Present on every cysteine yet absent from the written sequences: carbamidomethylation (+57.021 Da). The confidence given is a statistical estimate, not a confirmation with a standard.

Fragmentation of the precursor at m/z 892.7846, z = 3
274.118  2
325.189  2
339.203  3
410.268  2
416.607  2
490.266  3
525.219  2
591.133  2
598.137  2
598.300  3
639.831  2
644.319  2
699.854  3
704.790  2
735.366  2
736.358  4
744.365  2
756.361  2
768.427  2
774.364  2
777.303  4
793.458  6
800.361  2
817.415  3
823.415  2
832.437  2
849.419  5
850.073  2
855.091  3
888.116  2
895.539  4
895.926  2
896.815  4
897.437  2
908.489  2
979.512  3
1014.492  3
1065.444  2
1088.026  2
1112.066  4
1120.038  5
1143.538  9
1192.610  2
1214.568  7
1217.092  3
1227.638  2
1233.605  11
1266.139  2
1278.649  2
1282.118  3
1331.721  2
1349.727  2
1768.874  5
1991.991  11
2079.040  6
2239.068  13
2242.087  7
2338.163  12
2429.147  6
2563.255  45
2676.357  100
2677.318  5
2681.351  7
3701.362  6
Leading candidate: IPQVCSSLEEALAALDADREFLTK
ID confidence: 0.99
PTMs: only the fixed ones
Share of listed intensity explained: 70%
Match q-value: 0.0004
Neutral mass: 2675.332 Da
Peak assignments: 339.203 -> b3+, 490.266 -> y8++, 598.300 -> b5+, 639.831 -> y11++, 793.458 -> y6+, 823.415 -> y15-NH3++, 855.091 -> y23+++, 908.489 -> y7+, 979.512 -> y8+, 1014.492 -> b9+, 1120.038 -> y20++, 1143.538 -> b10+, 1214.568 -> b11+, 1233.605 -> y22++, 1278.649 -> y11+, 1282.118 -> y23++, 1331.721 -> y12-H2O+, 1349.727 -> y12+, 1768.874 -> b17+, 1991.991 -> y18+, 2079.040 -> y19+, 2239.068 -> y20+, 2338.163 -> y21+, 2563.255 -> y23+, 2676.357 -> p+

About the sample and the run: The enzyme used for digestion was trypsin. Which instrument? timsTOF Pro.